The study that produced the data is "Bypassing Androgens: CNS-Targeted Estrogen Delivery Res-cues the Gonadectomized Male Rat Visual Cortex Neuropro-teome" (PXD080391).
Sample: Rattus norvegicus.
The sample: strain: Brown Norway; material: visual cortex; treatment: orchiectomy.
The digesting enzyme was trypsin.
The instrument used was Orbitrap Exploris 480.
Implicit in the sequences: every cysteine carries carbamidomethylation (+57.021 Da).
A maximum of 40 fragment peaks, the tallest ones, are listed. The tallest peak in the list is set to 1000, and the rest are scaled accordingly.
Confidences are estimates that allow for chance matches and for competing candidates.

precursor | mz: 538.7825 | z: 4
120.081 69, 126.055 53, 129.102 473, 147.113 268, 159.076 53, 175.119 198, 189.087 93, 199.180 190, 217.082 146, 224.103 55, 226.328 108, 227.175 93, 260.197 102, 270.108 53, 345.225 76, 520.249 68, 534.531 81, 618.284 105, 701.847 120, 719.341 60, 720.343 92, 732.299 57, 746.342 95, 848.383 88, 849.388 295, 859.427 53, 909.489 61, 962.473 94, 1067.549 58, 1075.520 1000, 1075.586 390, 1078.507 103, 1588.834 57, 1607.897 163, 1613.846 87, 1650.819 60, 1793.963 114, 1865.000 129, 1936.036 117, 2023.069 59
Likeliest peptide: ESAAADKRPTVRPSSDVTHK (90%)
Monoisotopic mass: 2151.1032 Da
Intensity explained: 31%
Backbone bonds with an ion: 6 of 19
Observed mass: 2151.101 Da
Fragment annotation: 129.102 y1-H2O, 147.113 y1, 189.087 a2, 217.082 b2, 270.108 b3-H2O, 534.531 precursor-NH3^4+, 1607.897 y14, 1650.819 b16-H2O, 1793.963 y16, 1865.000 y17, 1936.036 y18, 2023.069 y19